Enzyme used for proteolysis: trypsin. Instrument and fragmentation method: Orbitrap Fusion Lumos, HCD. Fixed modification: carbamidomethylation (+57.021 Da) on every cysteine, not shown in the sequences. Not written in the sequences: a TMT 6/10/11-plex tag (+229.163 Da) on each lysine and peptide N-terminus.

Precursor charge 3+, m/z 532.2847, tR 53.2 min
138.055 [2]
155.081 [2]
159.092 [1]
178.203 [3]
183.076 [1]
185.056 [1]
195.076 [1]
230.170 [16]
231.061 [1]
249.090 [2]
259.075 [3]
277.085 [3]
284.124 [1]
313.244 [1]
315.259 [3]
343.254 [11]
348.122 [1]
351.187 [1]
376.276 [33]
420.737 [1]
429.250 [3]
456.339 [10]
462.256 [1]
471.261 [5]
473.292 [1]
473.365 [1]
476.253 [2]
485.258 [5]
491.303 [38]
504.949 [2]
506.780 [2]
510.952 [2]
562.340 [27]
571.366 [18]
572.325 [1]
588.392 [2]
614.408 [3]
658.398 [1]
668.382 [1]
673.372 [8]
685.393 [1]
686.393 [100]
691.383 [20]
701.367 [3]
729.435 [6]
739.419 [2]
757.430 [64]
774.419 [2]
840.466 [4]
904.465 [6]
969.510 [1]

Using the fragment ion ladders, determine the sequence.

With m/z 532.2847 and charge 3+, the precursor has a neutral mass of 1593.832 Da.

The y-ion series, read from the C-terminus, with a start of 19.018 (water plus a proton):
y1 376.276: +357.258 = K(+229.16)
y2 491.303: +115.027 = D
y3 562.340: +71.037 = A
y4 691.383: +129.043 = E
Last y ion to MH+: 903.46 = residues not identified by this step

Start at 1.007 (a proton) and follow the b series from the N-terminus:
b1 343.254: +342.247 = L/I with the terminal +229.16
b2 456.339: +113.085 = L/I
b3 571.366: +115.027 = D
b4 686.393: +115.027 = D
b5 757.430: +71.037 = A
b6 904.465: +147.035 = M(+15.99)

Peptide matched to the spectrum: LLDDAM[+15.9949]EADK, computed mass 1593.833 Da. The mass differences alone cannot distinguish L from I.

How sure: 0.99
Interpreted peaks: 230.170 cleaved tag, 231.061 DD internal, 249.090 M[+15.9949]E-28 internal, 259.075 M[+15.9949]E-18 internal, 277.085 M[+15.9949]E internal, 315.259 a1, 343.254 b1, 348.122 AM[+15.9949]E internal, 376.276 y1, 456.339 b2, 473.292 y2-18, 491.303 y2, 510.952 precursor-64^3, 562.340 y3, 571.366 b3, 658.398 a4, 668.382 b4-18, 673.372 y4-18, 686.393 b4, 691.383 y4, 729.435 a5, 739.419 b5-18, 757.430 b5, 774.419 y5-64, 840.466 b6-64, 904.465 b6, 969.510 b7-64